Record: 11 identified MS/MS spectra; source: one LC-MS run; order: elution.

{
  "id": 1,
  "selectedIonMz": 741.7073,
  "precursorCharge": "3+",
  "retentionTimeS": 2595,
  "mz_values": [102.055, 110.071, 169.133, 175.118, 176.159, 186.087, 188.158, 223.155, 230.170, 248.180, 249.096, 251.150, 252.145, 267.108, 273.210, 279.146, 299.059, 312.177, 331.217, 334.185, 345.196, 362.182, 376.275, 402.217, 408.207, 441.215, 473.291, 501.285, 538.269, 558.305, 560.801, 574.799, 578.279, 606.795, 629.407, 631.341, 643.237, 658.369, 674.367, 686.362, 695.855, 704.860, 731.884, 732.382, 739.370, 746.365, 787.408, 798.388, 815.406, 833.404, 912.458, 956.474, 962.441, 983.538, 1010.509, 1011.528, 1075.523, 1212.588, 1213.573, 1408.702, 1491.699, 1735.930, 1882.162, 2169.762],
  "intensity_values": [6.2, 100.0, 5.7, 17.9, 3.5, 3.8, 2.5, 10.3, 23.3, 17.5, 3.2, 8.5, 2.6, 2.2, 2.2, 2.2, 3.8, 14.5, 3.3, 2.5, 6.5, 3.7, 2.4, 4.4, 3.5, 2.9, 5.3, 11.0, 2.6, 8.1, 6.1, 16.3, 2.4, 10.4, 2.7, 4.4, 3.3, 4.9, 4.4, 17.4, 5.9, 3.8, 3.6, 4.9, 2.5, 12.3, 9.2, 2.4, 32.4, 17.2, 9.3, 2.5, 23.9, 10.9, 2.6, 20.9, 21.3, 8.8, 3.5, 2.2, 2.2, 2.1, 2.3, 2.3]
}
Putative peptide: (tmt)-DGVGQEPVHLESPAHEHR
Match confidence: 99%
Could also be: none close
Peak identities: {"175.118": "y1+ +R", "312.177": "y2+ +H", "441.215": "y3+ +E", "578.279": "y4+ +H", "746.365": "y6+ +PA", "833.404": "y7+ +S", "962.441": "y8+ +E", "1075.523": "y9+ +L", "538.269": "y9++", "1212.588": "y10+ +H", "606.795": "y10++", "1408.702": "y12+ +PV", "704.860": "y12++", "345.196": "b1+ +(tmt)-D", "402.217": "b2+ +G", "501.285": "b3+ +V", "558.305": "b4+ +G", "686.362": "b5+ +Q", "815.406": "b6+ +E", "912.458": "b7+ +P", "1011.528": "b8+ +V", "574.799": "b9++ +H", "631.341": "b10++ +L", "695.855": "b11++ +E", "739.370": "b12++ +S", "956.474": "b16++", "798.388": "b6-NH3+", "473.291": "a3+", "658.369": "a5+", "787.408": "a6+", "983.538": "a8+", "186.087": "GQ internal", "223.155": "HL-CO internal", "249.096": "HE-H2O internal", "251.150": "HL internal", "267.108": "HE internal", "334.185": "PVH internal", "102.055": "E immonium", "110.071": "H immonium", "230.170": "tag ion"}

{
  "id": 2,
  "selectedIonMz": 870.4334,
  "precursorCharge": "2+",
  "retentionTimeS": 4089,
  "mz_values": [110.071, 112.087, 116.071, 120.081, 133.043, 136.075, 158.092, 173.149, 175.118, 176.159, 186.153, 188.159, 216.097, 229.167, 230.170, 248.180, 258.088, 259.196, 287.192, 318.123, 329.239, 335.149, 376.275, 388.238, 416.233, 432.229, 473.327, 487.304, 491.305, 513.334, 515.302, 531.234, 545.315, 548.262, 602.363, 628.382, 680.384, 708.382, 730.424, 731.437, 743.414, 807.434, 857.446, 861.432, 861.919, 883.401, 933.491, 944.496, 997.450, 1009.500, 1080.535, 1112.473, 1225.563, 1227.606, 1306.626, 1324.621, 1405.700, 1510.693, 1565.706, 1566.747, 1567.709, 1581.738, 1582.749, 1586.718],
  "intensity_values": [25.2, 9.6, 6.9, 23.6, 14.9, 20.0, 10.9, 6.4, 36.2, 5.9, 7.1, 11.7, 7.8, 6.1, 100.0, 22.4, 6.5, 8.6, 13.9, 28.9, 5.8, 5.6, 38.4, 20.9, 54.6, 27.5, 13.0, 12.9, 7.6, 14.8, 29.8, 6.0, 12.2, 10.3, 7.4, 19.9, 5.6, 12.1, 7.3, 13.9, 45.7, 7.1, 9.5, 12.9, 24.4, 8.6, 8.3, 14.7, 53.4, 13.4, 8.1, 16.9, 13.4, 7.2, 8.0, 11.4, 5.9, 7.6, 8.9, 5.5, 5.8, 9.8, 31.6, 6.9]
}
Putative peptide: (tmt)-GEVLDNSFTGGVC(cam)R
Match confidence: 99%
Could also be: none close
Peak identities: {"175.118": "y1+ +R", "335.149": "y2+ +C(cam)", "548.262": "y5+ +GGV", "883.401": "y8+ +SFT", "997.450": "y9+ +N", "1112.473": "y10+ +D", "1225.563": "y11+ +L", "1324.621": "y12+ +V", "287.192": "b1+ +(tmt)-G", "416.233": "b2+ +E", "515.302": "b3+ +V", "628.382": "b4+ +L", "743.414": "b5+ +D", "857.446": "b6+ +N", "944.496": "b7+ +S", "1306.626": "b11+", "1405.700": "b12+ +V", "158.092": "y1-NH3+", "318.123": "y2-NH3+", "531.234": "y5-NH3+", "259.196": "a1+", "388.238": "a2+", "487.304": "a3+", "861.432": "p-H2O++", "861.919": "p-NH3++", "216.097": "TGG internal", "112.087": "R-NH3 immonium", "120.081": "F immonium", "133.043": "C(cam) immonium", "230.170": "tag ion"}

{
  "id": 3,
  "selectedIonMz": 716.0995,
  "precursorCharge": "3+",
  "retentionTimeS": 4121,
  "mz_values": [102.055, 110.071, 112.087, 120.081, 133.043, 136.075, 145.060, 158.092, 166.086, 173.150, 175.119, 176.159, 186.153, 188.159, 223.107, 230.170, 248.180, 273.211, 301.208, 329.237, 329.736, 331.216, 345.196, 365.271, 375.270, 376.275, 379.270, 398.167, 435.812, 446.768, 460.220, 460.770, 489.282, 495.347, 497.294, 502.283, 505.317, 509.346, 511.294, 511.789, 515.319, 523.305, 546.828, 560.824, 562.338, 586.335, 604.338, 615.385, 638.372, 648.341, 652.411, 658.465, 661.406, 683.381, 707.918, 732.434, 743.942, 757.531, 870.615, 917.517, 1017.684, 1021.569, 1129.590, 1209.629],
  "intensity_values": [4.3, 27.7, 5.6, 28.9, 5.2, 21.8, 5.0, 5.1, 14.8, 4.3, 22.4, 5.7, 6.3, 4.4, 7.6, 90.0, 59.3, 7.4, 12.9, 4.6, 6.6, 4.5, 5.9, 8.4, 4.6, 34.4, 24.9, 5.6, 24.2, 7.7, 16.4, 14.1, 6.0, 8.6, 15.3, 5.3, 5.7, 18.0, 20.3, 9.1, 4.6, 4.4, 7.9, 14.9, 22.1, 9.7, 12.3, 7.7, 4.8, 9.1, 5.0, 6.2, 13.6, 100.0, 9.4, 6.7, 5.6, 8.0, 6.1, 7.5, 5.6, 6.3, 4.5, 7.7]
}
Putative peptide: (tmt)-K(tmt)AVLFPDGQAVGEK(tmt)
Match confidence: 99%
Could also be: none close
Peak identities: {"376.275": "y1+ +K(tmt)", "505.317": "y2+ +E", "562.338": "y3+ +G", "661.406": "y4+ +V", "917.517": "y7+ +GQA", "658.465": "b2+ +(tmt)-K(tmt)A", "329.736": "b2++", "757.531": "b3+ +V", "379.270": "b3++", "870.615": "b4+ +L", "435.812": "b4++", "1017.684": "b5+ +F", "509.346": "b5++", "615.385": "b7++ +PD", "707.918": "b9++ +GQ", "398.167": "PDGQ internal", "102.055": "E immonium", "120.081": "F immonium", "230.170": "tag ion"}

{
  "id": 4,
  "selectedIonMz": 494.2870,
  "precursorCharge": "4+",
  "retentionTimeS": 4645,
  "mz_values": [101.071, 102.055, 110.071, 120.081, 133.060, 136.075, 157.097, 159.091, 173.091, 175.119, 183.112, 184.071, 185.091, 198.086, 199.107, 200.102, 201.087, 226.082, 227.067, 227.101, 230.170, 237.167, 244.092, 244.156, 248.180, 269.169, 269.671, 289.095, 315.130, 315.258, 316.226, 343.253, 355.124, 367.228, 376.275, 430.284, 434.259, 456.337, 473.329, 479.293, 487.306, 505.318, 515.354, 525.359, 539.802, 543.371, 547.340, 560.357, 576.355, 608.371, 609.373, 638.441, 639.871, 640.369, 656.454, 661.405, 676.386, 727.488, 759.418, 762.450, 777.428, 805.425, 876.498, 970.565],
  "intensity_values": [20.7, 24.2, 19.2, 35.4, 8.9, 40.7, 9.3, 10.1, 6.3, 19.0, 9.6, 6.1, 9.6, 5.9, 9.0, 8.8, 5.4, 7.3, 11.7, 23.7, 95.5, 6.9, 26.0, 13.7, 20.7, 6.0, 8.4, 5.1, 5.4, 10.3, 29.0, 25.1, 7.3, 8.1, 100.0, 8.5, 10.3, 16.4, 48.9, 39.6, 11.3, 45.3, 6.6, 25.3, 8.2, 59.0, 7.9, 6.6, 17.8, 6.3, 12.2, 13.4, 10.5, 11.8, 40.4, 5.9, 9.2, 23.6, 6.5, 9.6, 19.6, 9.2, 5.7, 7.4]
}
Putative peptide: (tmt)-ILSLAQDQVGGSAEK(tmt)
Match confidence: 99%
Could also be: none close
Peak identities: {"376.275": "y1+ +K(tmt)", "505.318": "y2+ +E", "576.355": "y3+ +A", "777.428": "y6+ +GGS", "876.498": "y7+ +V", "343.253": "b1+ +(tmt)-I", "456.337": "b2+ +L", "543.371": "b3+ +S", "656.454": "b4+ +L", "727.488": "b5+ +A", "487.306": "y2-H2O+", "244.156": "y2-H2O++", "759.418": "y6-H2O+", "525.359": "b3-H2O+", "638.441": "b4-H2O+", "315.258": "a1+", "315.130": "AQD internal", "101.071": "Q immonium", "102.055": "E immonium", "230.170": "tag ion"}

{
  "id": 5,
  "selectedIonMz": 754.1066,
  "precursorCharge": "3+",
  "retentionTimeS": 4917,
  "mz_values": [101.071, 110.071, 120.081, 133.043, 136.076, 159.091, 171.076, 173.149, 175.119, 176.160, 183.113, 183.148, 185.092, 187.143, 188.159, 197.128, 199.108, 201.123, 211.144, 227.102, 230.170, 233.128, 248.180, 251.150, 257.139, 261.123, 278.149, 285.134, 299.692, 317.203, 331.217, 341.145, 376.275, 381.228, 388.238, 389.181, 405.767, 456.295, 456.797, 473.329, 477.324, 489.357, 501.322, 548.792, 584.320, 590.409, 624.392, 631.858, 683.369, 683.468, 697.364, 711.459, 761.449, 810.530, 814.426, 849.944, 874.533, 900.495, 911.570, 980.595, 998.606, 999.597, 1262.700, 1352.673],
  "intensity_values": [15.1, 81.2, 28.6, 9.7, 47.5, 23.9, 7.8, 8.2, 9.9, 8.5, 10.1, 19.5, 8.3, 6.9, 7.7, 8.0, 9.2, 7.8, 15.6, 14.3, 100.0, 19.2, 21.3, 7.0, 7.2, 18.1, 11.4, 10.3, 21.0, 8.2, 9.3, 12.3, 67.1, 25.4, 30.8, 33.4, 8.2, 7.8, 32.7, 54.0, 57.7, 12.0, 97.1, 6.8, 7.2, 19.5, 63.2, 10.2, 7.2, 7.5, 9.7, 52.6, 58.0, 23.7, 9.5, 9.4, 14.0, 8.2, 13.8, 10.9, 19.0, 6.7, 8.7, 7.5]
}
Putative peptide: (tmt)-TGIPIVTSPYQIHFTK(tmt)
Match confidence: 99%
Could also be: none close
Peak identities: {"376.275": "y1+ +K(tmt)", "477.324": "y2+ +T", "624.392": "y3+ +F", "761.449": "y4+ +H", "381.228": "y4++", "874.533": "y5+ +I", "1262.700": "y8+ +PYQ", "631.858": "y8++", "331.217": "b1+ +(tmt)-T", "388.238": "b2+ +G", "501.322": "b3+ +I", "711.459": "b5+ +PI", "810.530": "b6+ +V", "911.570": "b7+ +T", "998.606": "b8+ +S", "980.595": "b8-H2O+", "473.329": "a3+", "683.468": "a5+", "183.113": "VT-H2O internal", "183.148": "IP-CO internal", "185.092": "SP internal", "201.123": "VT internal", "211.144": "IP internal", "233.128": "PY-CO internal", "251.150": "IH internal", "257.139": "HF-CO internal", "261.123": "PY internal", "285.134": "HF internal", "389.181": "PYQ internal", "101.071": "Q immonium", "110.071": "H immonium", "120.081": "F immonium", "136.076": "Y immonium", "230.170": "tag ion"}

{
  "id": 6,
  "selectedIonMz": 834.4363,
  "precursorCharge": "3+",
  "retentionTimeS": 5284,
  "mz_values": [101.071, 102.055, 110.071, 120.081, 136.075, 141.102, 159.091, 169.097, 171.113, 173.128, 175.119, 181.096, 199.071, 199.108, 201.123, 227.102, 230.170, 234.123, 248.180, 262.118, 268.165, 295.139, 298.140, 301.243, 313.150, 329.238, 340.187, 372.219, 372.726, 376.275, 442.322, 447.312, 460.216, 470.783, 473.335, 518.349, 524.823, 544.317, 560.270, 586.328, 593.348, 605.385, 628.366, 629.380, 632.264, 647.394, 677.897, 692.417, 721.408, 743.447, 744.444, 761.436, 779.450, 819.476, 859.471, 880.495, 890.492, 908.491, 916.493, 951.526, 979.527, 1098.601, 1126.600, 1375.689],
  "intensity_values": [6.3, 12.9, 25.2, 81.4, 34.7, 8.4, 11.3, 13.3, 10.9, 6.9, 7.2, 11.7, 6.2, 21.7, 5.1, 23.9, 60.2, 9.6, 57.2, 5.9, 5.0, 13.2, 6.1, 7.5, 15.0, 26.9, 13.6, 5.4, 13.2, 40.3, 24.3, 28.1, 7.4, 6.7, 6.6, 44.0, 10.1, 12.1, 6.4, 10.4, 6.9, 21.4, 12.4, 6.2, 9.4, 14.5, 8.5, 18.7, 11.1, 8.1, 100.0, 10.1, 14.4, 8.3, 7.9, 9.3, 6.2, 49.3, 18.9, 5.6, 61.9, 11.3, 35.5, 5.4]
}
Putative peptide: (tmt)-VLYSSEAFPTNFGDPEAAK(tmt)
Match confidence: 99%
Could also be: none close
Peak identities: {"376.275": "y1+ +K(tmt)", "447.312": "y2+ +A", "518.349": "y3+ +A", "647.394": "y4+ +E", "744.444": "y5+ +P", "372.726": "y5++", "859.471": "y6+ +D", "916.493": "y7+ +G", "329.238": "b1+ +(tmt)-V", "442.322": "b2+ +L", "605.385": "b3+ +Y", "692.417": "b4+ +S", "779.450": "b5+ +S", "908.491": "b6+ +E", "979.527": "b7+ +A", "1126.600": "b8+ +F", "629.380": "y4-H2O+", "761.436": "b5-H2O+", "301.243": "a1+", "880.495": "a6+", "1098.601": "a8+", "171.113": "PT-CO internal", "181.096": "PT-H2O internal", "199.108": "PT internal", "227.102": "PE internal", "234.123": "NF-CO internal", "262.118": "NF internal", "295.139": "PTN-H2O internal", "298.140": "PEA internal", "313.150": "PTN internal", "460.216": "FPTN internal", "632.264": "PTNFGD internal", "102.055": "E immonium", "120.081": "F immonium", "136.075": "Y immonium", "230.170": "tag ion"}

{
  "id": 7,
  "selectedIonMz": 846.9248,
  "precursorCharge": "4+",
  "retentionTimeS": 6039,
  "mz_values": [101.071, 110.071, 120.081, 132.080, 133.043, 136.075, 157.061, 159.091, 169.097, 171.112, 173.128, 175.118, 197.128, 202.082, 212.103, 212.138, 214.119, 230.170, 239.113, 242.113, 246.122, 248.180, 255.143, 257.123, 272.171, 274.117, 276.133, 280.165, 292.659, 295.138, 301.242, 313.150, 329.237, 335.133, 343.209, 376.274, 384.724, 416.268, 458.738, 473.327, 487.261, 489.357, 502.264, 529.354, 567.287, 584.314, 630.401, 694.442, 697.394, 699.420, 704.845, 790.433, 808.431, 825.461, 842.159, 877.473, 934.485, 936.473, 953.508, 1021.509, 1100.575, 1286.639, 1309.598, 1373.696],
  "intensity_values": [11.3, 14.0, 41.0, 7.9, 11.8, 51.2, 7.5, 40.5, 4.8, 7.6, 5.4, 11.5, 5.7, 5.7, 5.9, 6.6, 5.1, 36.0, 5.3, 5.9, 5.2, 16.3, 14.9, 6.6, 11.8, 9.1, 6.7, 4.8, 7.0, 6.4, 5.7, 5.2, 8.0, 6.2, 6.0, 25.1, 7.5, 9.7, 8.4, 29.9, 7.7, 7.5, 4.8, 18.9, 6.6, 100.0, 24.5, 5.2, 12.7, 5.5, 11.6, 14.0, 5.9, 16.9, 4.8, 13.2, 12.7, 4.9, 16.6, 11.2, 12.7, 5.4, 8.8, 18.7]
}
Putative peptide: (tmt)-VSITC(cam)SGSSSNVGLGNYVSWFQQIPGSAPR
Match confidence: 99%
Could also be: none close
Peak identities: {"175.118": "y1+ +R", "272.171": "y2+ +P", "343.209": "y3+ +A", "487.261": "y5+ +GS", "584.314": "y6+ +P", "292.659": "y6++", "697.394": "y7+ +I", "825.461": "y8+ +Q", "953.508": "y9+ +Q", "1100.575": "y10+ +F", "1286.639": "y11+ +W", "1373.696": "y12+ +S", "329.237": "b1+ +(tmt)-V", "416.268": "b2+ +S", "529.354": "b3+ +I", "630.401": "b4+ +T", "790.433": "b5+ +C(cam)", "877.473": "b6+ +S", "934.485": "b7+ +G", "1021.509": "b8+ +S", "255.143": "y2-NH3+", "567.287": "y6-NH3+", "808.431": "y8-NH3+", "936.473": "y9-NH3+", "301.242": "a1+", "169.097": "AP internal", "171.112": "GL internal", "202.082": "SN internal", "214.119": "NV internal", "242.113": "PGS internal", "246.122": "SW-CO internal", "257.123": "QQ internal", "274.117": "SW internal", "276.133": "FQ internal", "313.150": "PGSA internal", "335.133": "GNY internal", "101.071": "Q immonium", "120.081": "F immonium", "133.043": "C(cam) immonium", "136.075": "Y immonium", "159.091": "W immonium", "230.170": "tag ion"}

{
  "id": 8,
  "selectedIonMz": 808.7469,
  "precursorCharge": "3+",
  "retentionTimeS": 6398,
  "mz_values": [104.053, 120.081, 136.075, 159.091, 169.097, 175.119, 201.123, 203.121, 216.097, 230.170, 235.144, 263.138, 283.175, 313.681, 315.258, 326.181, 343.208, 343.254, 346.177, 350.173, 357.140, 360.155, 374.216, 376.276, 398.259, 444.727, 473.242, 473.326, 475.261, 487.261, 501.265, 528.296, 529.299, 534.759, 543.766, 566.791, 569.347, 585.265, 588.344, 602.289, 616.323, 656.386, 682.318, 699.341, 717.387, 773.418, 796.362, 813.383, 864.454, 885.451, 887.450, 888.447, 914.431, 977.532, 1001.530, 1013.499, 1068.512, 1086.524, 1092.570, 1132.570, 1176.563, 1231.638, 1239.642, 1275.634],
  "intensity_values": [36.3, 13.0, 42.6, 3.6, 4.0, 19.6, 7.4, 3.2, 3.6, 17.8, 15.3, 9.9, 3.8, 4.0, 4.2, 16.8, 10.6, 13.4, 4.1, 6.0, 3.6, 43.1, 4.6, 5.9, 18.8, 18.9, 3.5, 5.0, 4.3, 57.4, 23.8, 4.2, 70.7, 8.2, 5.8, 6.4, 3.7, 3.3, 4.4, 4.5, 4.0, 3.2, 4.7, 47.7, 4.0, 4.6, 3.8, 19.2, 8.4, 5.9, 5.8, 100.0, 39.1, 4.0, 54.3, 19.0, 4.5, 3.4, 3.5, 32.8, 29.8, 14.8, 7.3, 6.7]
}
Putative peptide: (tmt)-IPESGGDNSVFDIFELTGAAR
Match confidence: 90%
Could also be: none close
Peak identities: {"175.119": "y1+ +R", "374.216": "y4+ +GAA", "475.261": "y5+ +T", "588.344": "y6+ +L", "717.387": "y7+ +E", "864.454": "y8+ +F", "977.532": "y9+ +I", "1092.570": "y10+ +D", "1239.642": "y11+ +F", "343.254": "b1+ +(tmt)-I", "569.347": "b3+ +PE", "656.386": "b4+ +S", "885.451": "b7+ +GGD", "1086.524": "b9+ +NS", "1068.512": "b9-H2O+", "315.258": "a1+", "120.081": "F immonium", "230.170": "tag ion"}

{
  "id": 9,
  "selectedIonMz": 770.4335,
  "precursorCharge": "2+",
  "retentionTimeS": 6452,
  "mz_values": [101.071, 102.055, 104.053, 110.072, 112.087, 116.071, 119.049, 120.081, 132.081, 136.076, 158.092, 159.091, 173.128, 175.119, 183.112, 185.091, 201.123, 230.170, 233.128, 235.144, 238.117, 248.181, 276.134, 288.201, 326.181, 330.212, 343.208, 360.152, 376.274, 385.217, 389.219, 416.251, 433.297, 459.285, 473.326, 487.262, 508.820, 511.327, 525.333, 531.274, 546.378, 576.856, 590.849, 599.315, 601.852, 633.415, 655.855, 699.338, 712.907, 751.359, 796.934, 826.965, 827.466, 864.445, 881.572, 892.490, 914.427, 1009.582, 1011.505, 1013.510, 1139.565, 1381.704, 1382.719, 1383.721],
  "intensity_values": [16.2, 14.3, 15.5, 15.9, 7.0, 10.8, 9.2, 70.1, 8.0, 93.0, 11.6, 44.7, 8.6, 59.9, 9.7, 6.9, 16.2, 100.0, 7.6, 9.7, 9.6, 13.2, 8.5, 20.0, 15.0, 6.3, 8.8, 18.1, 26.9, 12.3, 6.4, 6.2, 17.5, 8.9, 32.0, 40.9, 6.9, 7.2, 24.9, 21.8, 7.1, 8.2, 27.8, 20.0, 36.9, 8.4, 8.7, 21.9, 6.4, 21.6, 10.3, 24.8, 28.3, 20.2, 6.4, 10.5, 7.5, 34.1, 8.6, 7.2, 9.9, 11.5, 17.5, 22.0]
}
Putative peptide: (tmt)-WDGYLFQLLR
Match confidence: 99%
Could also be: none close
Peak identities: {"175.119": "y1+ +R", "288.201": "y2+ +L", "1009.582": "y8+", "416.251": "b1+ +(tmt)-W", "531.274": "b2+ +D", "751.359": "b4+ +GY", "864.445": "b5+ +L", "1011.505": "b6+ +F", "1139.565": "b7+ +Q", "158.092": "y1-NH3+", "389.219": "LFQ internal", "101.071": "Q immonium", "112.087": "R-NH3 immonium", "120.081": "F immonium", "136.076": "Y immonium", "159.091": "W immonium", "230.170": "tag ion"}

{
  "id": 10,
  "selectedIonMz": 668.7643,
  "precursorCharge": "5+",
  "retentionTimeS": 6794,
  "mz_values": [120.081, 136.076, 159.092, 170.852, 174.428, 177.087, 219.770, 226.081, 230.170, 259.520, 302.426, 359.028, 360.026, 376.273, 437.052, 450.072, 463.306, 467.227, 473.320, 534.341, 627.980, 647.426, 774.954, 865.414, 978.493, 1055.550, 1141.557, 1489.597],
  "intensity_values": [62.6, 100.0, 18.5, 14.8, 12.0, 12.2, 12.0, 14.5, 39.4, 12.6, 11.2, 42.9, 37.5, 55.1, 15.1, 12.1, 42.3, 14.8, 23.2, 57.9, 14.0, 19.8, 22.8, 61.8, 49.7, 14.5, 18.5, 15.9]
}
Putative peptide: (tmt)-EDYLDIYVFGVGPLVNQENINALASK(tmt)
Match confidence: 90%
Could also be: none close
Peak identities: {"376.273": "y1+ +K(tmt)", "463.306": "y2+ +S", "534.341": "y3+ +A", "647.426": "y4+ +L", "865.414": "b5+", "978.493": "b6+ +I", "1141.557": "b7+ +Y", "467.227": "YVFG internal", "120.081": "F immonium", "136.076": "Y immonium", "230.170": "tag ion"}

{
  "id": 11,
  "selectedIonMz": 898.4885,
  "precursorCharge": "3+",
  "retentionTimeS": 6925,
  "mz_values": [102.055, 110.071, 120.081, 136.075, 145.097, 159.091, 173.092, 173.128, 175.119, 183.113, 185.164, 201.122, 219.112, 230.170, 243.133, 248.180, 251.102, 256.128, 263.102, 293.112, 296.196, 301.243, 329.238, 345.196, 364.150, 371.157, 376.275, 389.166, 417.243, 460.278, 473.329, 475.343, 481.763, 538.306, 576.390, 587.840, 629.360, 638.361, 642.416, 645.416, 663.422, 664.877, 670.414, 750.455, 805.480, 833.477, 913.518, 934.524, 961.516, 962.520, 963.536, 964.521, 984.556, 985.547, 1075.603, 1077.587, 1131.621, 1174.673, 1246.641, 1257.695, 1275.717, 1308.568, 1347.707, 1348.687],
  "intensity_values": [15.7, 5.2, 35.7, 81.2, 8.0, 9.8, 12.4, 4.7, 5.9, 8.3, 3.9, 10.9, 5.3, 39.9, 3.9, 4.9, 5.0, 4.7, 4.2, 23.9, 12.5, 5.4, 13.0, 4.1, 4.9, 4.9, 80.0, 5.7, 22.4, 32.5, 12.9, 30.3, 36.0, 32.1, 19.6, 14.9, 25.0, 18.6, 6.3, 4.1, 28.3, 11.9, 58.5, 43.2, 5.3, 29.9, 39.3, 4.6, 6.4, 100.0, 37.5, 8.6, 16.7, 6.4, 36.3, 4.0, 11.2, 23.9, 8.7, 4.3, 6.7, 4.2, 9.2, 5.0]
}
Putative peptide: (tmt)-VMPLYELVTATDFAYSSTVK(tmt)
Match confidence: 99%
Could also be: none close
Peak identities: {"376.275": "y1+ +K(tmt)", "475.343": "y2+ +V", "576.390": "y3+ +T", "663.422": "y4+ +S", "750.455": "y5+ +S", "913.518": "y6+ +Y", "984.556": "y7+ +A", "1131.621": "y8+ +F", "1246.641": "y9+ +D", "1347.707": "y10+ +T", "329.238": "b1+ +(tmt)-V", "460.278": "b2+ +M", "670.414": "b4+ +PL", "833.477": "b5+ +Y", "962.520": "b6+ +E", "1075.603": "b7+ +L", "1174.673": "b8+ +V", "1275.717": "b9+ +T", "645.416": "y4-H2O+", "301.243": "a1+", "642.416": "a4+", "805.480": "a5+", "934.524": "a6+", "145.097": "TA-CO internal", "173.092": "TA internal", "173.128": "VT-CO internal", "183.113": "VT-H2O internal", "201.122": "VT internal", "219.112": "FA internal", "243.133": "EL internal", "251.102": "YS internal", "263.102": "DF internal", "293.112": "YE internal", "364.150": "TDF internal", "389.166": "TATD internal", "102.055": "E immonium", "120.081": "F immonium", "136.075": "Y immonium", "230.170": "tag ion"}

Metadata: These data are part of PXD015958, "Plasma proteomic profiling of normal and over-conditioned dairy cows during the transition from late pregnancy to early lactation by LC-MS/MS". Sample from Bos taurus. The sample: strain: Holstein; material: blood plasma. Digestion protease: trypsin. Instrument | Q Exactive Plus.